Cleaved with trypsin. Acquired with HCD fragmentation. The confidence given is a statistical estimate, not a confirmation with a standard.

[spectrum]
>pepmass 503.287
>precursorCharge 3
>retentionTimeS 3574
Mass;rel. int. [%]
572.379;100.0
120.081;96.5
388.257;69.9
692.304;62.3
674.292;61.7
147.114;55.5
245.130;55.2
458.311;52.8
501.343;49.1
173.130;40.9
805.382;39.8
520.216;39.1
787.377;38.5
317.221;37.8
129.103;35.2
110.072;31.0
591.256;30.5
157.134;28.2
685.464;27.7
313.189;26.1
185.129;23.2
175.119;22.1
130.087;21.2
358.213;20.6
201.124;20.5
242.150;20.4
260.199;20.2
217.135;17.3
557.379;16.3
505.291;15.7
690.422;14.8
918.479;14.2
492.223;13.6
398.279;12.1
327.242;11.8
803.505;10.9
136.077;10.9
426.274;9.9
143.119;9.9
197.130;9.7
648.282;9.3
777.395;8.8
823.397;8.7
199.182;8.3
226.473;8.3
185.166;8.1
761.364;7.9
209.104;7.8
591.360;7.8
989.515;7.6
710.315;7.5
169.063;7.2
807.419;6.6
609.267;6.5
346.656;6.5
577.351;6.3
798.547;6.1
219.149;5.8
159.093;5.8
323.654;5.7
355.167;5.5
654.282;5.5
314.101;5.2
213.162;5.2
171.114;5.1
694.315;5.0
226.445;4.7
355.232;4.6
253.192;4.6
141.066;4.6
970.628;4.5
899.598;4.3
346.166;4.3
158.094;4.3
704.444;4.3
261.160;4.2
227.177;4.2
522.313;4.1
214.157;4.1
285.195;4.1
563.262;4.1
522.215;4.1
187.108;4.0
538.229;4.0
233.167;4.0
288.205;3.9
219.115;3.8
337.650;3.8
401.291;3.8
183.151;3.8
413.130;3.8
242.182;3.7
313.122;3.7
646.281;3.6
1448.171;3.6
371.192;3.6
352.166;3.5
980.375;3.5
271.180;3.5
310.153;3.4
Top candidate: EGDVHATLLALAGLK, probability 0.99
Intensity explained: 52%
Backbone bonds with an ion: 10 of 14
Annotated peaks: 110.072 [H immonium]; 129.103 [y1-H2O]; 130.087 [y1-NH3]; 143.119 [internal GL-CO]; 147.114 [y1]; 157.134 [internal LA-CO]; 169.063 [b2-H2O]; 171.114 [internal GL]; 185.129 [internal LA]; 199.182 [internal LL-CO]; 209.104 [internal HA]; 227.177 [internal LL]; 242.150 [internal LAG]; 260.199 [y2]; 310.153 [internal HAT]; 313.189 [internal ALAG]; 317.221 [y3]; 346.656 [b7-H2O^2]; 352.166 [internal DVH]; 388.257 [y4]; 501.343 [y5]; 520.216 [b5-H2O]; 538.229 [b5]; 572.379 [y6]; 591.256 [b6-H2O]; 609.267 [b6]; 685.464 [y7]; 692.304 [b7-H2O]; 710.315 [b7]; 798.547 [y8]; 805.382 [b8-H2O]; 823.397 [b8]; 899.598 [y9]; 918.479 [b9-H2O]; 970.628 [y10]; 989.515 [b10-H2O]